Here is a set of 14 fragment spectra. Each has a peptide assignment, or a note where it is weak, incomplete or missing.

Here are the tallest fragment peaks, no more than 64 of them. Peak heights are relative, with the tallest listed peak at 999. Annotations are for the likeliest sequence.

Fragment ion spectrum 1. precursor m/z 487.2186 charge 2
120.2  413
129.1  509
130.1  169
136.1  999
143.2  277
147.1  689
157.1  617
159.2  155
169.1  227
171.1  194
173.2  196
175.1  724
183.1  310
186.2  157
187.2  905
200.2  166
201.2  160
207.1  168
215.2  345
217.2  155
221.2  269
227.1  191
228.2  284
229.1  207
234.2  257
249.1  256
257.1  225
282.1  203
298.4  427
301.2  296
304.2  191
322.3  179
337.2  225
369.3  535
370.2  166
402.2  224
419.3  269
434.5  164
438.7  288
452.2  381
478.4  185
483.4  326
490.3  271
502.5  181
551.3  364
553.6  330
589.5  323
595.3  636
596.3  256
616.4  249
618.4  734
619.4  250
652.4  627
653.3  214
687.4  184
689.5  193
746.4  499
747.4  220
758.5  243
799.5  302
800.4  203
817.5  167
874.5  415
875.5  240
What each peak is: y2 +SK (234.2), y3 +C (337.2), y4 +D (452.2), y5 +V (551.3), y6 +T (652.4), y7 +F (799.5), b2 +SS (175.1), y1-H2O (129.1), y2-NH3 (217.2), b2-H2O (157.1), b3-H2O (304.2), a2 or y1 (147.1), precursor-H2O++ (478.4), immonium F (120.2), y6 isotope (653.3)
Sequences that fit:
- SSFTVDCSK (prob. 99%)
Precursor mass error: +0.4 ppm
From protein: Filamin-A (FLNA, P21333)
Position in protein: 2576-2584

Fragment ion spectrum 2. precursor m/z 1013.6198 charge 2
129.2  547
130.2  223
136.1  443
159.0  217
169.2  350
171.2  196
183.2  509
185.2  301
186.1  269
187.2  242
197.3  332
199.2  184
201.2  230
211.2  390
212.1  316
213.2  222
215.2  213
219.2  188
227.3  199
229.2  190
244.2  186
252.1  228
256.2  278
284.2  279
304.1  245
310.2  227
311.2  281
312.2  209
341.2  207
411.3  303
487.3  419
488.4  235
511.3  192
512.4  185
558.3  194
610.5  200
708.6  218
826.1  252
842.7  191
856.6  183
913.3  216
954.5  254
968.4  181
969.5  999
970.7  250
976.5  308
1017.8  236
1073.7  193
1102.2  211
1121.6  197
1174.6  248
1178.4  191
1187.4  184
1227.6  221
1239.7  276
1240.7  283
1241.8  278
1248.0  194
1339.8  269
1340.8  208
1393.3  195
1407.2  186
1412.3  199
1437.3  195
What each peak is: no ion series assigned
Sequences that fit: not identified

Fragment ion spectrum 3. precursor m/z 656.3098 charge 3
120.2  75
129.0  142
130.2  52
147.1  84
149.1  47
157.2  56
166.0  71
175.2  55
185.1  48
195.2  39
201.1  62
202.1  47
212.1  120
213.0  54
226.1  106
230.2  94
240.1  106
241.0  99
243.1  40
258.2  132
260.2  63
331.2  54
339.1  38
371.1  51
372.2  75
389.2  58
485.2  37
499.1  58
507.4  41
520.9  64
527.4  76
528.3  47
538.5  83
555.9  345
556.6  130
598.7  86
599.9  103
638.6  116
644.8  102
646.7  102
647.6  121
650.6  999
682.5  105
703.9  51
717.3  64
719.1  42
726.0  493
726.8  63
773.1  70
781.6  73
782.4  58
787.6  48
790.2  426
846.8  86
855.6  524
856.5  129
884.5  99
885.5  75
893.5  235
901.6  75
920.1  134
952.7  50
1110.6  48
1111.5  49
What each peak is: y1 +K (147.1), y10++ (555.9), b3 +KDS (331.2), b5 +AP (499.1), b8 +ELN (855.6), y1-H2O (129.0), b2-H2O (226.1), b8 isotope (856.5)
Sequences that fit:
- KDSAPELNVSSSETEEDK at M+2 (prob. 35%)
- another sequence or form (prob. 65%)

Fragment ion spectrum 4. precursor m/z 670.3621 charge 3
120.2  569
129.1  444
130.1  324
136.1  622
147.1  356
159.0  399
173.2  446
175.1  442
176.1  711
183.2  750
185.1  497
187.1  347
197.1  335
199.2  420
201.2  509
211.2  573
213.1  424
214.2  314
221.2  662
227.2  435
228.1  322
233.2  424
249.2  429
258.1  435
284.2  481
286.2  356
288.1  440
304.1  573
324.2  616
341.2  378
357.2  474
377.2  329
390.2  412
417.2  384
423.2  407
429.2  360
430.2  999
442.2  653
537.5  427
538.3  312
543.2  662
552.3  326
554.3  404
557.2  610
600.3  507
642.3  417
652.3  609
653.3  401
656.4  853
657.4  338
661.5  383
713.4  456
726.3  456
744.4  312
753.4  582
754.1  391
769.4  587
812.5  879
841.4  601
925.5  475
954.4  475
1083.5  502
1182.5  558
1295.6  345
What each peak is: y1 +R (175.1), y4 +PLG (442.2), y5 +T (543.2), y6 +L (656.4), y7 +I (769.4), b5 (557.2), b6-H2O (652.3), y6 isotope (657.4)
Sequences that fit:
- QLPDCIVGEDGLILTPLGR (prob. 90%)
Precursor mass error: -0.9 ppm
From protein: Sphingomyelin phosphodiesterase 4 (SMPD4, Q9NXE4)
Position in protein: 694-712

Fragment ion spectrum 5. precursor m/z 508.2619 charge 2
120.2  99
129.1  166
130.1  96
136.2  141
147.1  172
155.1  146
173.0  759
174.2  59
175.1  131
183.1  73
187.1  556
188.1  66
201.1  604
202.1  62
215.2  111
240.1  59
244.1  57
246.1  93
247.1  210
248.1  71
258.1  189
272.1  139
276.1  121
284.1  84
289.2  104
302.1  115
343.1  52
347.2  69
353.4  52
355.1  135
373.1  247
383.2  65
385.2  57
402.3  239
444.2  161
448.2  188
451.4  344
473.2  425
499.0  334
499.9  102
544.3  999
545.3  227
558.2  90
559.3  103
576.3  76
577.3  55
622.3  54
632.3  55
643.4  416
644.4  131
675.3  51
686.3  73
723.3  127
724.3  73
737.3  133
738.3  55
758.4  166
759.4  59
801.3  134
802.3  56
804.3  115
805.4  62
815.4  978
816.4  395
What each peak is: y2 +RT (276.1), y3 +A (347.2), y6 +QPA (643.4), y7 +D (758.4), y8 +G (815.4), b2 +LS (201.1), b3 +G (258.1), b4 +D (373.1), b2-H2O (183.1), b3-H2O (240.1), b4-H2O (355.1), b8-NH3 (723.3), a2 (173.0), precursor-H2O++ (499.0), y6 isotope (644.4), b8-NH3 isotope (724.3), y7 isotope (759.4), y8 isotope (816.4)
Sequences that fit:
- LSGDQPAART (prob. 95%)
Precursor mass error: -0.2 ppm
From protein: Treacle protein (TCOF1, Q13428)
Position in protein: 1349-1358
Cleavage: one end was not made by the enzyme

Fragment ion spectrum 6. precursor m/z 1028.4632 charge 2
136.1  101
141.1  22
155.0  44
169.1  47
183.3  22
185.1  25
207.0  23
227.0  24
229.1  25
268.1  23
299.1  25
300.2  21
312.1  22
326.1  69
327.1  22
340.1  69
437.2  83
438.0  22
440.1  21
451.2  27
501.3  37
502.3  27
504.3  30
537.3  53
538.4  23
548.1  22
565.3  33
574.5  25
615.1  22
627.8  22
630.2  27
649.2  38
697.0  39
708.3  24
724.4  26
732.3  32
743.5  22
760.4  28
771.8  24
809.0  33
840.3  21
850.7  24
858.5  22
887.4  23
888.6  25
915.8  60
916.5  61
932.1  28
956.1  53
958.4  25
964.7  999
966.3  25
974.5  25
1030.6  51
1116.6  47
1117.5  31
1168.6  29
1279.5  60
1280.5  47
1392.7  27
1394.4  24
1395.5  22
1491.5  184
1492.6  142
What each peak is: y3 +YYR (501.3), y4 +E (630.2), y6 +WA (887.4), y7 +A (958.4), y9 +SA (1116.6), y10 +Y (1279.5), y12 +PD (1491.5), y17++ (964.7), b6 (437.2), b7 +Q (565.3), b7-NH3 (548.1), b9-NH3 (760.4), a7 (537.3), immonium Y (136.1), b6 isotope (438.0), y9 isotope (1117.5), y10 isotope (1280.5), y12 isotope (1492.6)
Sequences that fit:
- GAPPGGQPDYSAAWAEYYR (prob. 99%)
Precursor mass error: -0.2 ppm
From protein: Far upstream element-binding protein 1 (FUBP1, Q96AE4)
Position in protein: 602-620
Cleavage: one end was not made by the enzyme

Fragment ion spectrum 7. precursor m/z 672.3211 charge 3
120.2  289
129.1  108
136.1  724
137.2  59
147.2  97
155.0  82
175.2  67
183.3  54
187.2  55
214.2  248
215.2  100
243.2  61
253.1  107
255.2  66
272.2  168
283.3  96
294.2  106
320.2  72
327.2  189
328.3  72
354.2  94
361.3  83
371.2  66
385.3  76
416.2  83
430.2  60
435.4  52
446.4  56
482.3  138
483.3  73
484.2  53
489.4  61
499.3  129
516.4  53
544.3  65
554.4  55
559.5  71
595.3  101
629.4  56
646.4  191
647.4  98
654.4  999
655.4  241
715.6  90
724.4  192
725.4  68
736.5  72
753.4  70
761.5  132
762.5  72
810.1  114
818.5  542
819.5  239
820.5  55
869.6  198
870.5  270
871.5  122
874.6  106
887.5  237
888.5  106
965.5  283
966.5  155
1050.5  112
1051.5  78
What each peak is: y1 +R (175.2), y2 +P (272.2), y3 +L (385.3), y4 +N (499.3), y5 +F (646.4), y6 +D (761.5), y7 +G (818.5), y8 +F (965.5), b3 +ICH (354.2), b4 +Q (482.3), b5 +I (595.3), b6 +E (724.4), b7 +Y (887.5), b8 +Y (1050.5), y2-NH3 (255.2), y5-NH3 (629.4), b7-NH3 (870.5), immonium F (120.2), immonium Y (136.1), y5 isotope (647.4), b6 isotope (725.4), y6 isotope (762.5), y7 isotope (819.5), b7-NH3 isotope (871.5), b7 isotope (888.5), y8 isotope (966.5), b8 isotope (1051.5)
Sequences that fit:
- ICHQIEYYFGDFNLPR (prob. 99%)
Precursor mass error: +0.4 ppm
From protein: Lupus La protein (SSB, P05455)
Position in protein: 17-32

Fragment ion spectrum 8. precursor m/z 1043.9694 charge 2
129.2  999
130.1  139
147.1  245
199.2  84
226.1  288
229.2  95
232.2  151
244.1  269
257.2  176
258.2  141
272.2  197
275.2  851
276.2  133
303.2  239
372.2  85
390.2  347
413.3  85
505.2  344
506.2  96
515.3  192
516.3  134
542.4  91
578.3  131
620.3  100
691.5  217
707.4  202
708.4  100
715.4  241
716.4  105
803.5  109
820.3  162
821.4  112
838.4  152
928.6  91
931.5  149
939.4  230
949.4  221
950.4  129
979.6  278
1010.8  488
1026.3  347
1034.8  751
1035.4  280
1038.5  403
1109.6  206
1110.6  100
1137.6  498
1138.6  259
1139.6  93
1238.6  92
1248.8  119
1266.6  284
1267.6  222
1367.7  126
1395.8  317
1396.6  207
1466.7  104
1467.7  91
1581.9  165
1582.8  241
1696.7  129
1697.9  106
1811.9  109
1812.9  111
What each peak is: y1 +K (147.1), y2 +K (275.2), y3 +D (390.2), y4 +D (505.2), y5 +D (620.3), y6 +A (691.5), y8 +EE (949.4), y11 +TVV (1248.8), b4 (578.3), b5 +E (707.4), b6 +M (838.4), b7 +T (939.4), b8 +V (1038.5), b9 +V (1137.6), b10 +E (1266.6), b11 +E (1395.8), b12 +A (1466.7), b14 +DD (1696.7), b15 +D (1811.9), y1-H2O (129.2), y2-H2O (257.2), y3-H2O (372.2), b2-NH3 (303.2), a9 (1109.6), a10 (1238.6), b6-H2O or y7 (820.3), precursor-H2O++ (1034.8), y4 isotope (506.2), b5 isotope (708.4), y8 isotope (950.4), b9 isotope (1138.6), b10 isotope (1267.6), b11 isotope (1396.6), b12 isotope (1467.7), b14 isotope (1697.9), b15 isotope (1812.9)
Sequences that fit:
- YREEEMTVVEEADDDKK at M+1 (prob. 99%)
From protein: Beta-catenin-like protein 1 (CTNNBL1, Q8WYA6)
Position in protein: 41-57

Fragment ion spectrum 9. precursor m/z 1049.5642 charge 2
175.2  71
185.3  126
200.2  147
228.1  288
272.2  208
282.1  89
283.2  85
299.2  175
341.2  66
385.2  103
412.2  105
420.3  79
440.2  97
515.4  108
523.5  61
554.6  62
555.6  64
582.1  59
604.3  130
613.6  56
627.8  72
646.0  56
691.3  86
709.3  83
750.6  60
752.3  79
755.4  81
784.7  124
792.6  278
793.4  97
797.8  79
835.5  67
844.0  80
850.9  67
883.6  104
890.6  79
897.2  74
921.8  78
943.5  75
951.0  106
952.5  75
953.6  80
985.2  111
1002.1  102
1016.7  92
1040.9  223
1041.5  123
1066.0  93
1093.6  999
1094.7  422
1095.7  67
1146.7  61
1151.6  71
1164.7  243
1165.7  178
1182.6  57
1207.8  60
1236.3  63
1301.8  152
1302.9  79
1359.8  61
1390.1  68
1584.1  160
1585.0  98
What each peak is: y1 +R (175.2), y2 +P (272.2), y3 +I (385.2), y7 (755.4), y8 +Q (883.6), y10 +PL (1093.6), y11 +A (1164.7), y12 +H (1301.8), y15 +PAN (1584.1), y15++ (792.6), y16++ +C (844.0), b2 +NL (228.1), b3 +A (299.2), b4 +L (412.2), b5 +C (515.4), y11-H2O (1146.7), b3-NH3 (282.1), a2 (200.2), precursor-H2O++ (1040.9), y10 isotope (1094.7), y11 isotope (1165.7), y12 isotope (1302.9), y15 isotope (1585.0)
Sequences that fit:
- NLALCPANHAPLQEAAVIPR (prob. 99%)
Precursor mass error: -0.7 ppm
From protein: Junction plakoglobin (JUP, P14923)
Position in protein: 507-526

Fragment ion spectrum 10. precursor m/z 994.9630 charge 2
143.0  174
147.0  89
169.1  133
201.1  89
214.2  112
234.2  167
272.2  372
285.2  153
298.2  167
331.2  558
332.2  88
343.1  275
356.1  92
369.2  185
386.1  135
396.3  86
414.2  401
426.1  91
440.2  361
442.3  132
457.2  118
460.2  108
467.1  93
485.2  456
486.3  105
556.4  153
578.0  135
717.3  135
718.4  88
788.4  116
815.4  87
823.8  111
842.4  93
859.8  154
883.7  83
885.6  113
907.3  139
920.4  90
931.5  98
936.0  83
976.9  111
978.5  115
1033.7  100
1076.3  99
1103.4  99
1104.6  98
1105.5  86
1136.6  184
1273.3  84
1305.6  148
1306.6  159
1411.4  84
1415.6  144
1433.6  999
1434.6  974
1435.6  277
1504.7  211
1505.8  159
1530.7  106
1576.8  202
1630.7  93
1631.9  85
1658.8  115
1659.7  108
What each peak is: y1 +K (147.0), y2 +S (234.2), y3 +P (331.2), y4 +E (460.2), y7 +AGE (717.3), y8 +A (788.4), y15 (1433.6), y16 +A (1504.7), y18++ +AA (823.8), b2 +AA (143.0), b3 +E (272.2), b4 +A (343.1), b5 +A (414.2), b6 +A (485.2), b7 +A (556.4), b19 (1658.8), y4-H2O (442.3), y15-H2O (1415.6), b5-H2O (396.3), a5 (386.1), a6 (457.2), a19 (1630.7), b6 isotope (486.3), y15 isotope (1434.6), y16 isotope (1505.8), b19 isotope (1659.7)
Sequences that fit:
- AAEAAAAPAESAAPAAGEEPSK plus a sodium ion in place of a proton (+21.982 Da), site not determined (prob. 90%)
From protein: Brain acid soluble protein 1 (BASP1, P80723)
Position in protein: 122-143

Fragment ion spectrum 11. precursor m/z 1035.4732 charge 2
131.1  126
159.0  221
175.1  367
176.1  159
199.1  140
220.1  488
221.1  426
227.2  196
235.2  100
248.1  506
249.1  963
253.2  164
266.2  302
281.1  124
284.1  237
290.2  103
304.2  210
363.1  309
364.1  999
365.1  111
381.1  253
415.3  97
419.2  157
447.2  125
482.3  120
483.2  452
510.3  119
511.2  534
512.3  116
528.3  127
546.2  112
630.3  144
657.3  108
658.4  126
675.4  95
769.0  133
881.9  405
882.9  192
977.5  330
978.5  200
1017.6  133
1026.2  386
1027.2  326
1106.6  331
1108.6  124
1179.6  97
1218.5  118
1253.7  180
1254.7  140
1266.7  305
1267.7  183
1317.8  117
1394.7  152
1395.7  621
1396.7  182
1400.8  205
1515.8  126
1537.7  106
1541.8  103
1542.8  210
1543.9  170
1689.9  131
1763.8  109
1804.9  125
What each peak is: y1 +R (175.1), y2 +E (304.2), y8 (978.5), y12 (1395.7), y13 +F (1542.8), y14 +F (1689.9), y15 +D (1804.9), b2 +QH (266.2), b3 +D (381.1), b4 +F (528.3), b5 +F (675.4), y3-H2O (415.3), b2-H2O (248.1), b2-NH3 (249.1), b3-H2O (363.1), b3-NH3 (364.1), b4-H2O (510.3), b4-NH3 (511.2), b5-H2O (657.3), b5-NH3 (658.4), precursor-H2O++ (1026.2), b3-NH3 isotope (365.1), b4-NH3 isotope (512.3), y12 isotope (1396.7), y13 isotope (1543.9)
Sequences that fit:
- QHDFFKSAMPEGYVQ(+0.98)ER (prob. 30%)
- another sequence or form (prob. 70%)

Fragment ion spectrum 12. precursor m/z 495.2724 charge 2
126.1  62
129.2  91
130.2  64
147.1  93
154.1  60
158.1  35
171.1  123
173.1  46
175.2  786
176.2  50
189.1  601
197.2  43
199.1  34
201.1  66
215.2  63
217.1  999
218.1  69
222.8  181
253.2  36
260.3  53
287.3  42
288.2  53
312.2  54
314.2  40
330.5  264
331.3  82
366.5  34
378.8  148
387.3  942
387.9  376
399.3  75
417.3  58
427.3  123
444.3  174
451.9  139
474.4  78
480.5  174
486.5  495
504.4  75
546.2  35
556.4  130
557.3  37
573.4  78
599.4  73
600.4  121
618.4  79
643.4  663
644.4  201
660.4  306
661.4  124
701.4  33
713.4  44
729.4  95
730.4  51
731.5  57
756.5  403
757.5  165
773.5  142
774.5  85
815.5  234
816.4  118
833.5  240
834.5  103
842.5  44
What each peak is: y1 +R (175.2), y2 +R (331.3), y3 +L (444.3), y4 +E (573.4), y4++ (287.3), y5 +S (660.4), y6 +I (773.5), y6++ (387.3), y7++ +E (451.9), b2 +SE (217.1), b4 +IS (417.3), b5 +E (546.2), b7 +LR (815.5), y1-NH3 (158.1), y2-NH3 (314.2), y3-NH3 (427.3), y4-NH3 (556.4), y6-NH3 (756.5), b2-H2O (199.1), b3-H2O (312.2), b4-H2O (399.3), a2 (189.1), precursor-H2O++ (486.5), y4-NH3 isotope (557.3), y5 isotope (661.4), y6-NH3 isotope (757.5), y6 isotope (774.5), b7 isotope (816.4)
Sequences that fit:
- SEISELRR (prob. 90%)
Precursor mass error: +0.1 ppm

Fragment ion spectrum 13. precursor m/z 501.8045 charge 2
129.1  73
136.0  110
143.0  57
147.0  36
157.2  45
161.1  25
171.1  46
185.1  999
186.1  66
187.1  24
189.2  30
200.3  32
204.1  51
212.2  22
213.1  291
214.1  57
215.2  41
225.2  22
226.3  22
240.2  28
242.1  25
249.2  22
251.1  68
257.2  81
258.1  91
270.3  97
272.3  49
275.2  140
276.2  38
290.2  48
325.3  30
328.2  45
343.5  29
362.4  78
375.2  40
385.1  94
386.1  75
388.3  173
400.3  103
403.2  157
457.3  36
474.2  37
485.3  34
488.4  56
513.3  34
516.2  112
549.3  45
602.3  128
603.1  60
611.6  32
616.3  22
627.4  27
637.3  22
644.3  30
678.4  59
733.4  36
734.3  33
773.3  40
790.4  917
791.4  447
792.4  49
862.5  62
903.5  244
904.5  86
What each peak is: no ion series assigned
Sequences that fit: none found

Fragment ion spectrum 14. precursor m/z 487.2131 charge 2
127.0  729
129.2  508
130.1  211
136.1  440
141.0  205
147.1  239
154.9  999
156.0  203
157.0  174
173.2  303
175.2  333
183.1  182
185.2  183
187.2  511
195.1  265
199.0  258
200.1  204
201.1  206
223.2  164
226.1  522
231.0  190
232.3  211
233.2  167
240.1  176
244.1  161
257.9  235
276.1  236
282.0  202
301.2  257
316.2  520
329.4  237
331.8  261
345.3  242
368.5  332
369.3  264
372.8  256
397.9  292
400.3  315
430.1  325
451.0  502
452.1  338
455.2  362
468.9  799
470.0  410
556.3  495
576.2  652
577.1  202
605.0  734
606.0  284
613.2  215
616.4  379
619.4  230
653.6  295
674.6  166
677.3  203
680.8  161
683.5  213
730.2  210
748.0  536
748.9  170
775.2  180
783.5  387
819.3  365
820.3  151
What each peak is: y2 +HC(+57.02) (316.2), y4 +PY (576.2), y5 +T (677.3), y6 +A (748.0), y7 +A (819.3), b2 +GP (154.9), b3 +A (226.1), a2 (127.0), immonium Y (136.1), y4 isotope (577.1), y6 isotope (748.9), y7 isotope (820.3)
Sequences that fit:
- GPAATPYHC(+57.02) (prob. 98%)
Precursor mass error: -0.7 ppm
From protein: Large ribosomal subunit protein uL4m (MRPL4, Q9BYD3)
Position in protein: 303-311
Cleavage: one end was not made by the enzyme

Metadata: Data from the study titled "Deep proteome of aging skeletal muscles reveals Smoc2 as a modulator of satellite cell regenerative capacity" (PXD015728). The sample comes from Homo sapiens. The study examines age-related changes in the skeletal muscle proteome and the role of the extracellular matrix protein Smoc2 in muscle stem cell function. Protease used: trypsin. Run on Orbitrap Fusion Lumos. MS2 resolution: low (0.5 m/z tolerance).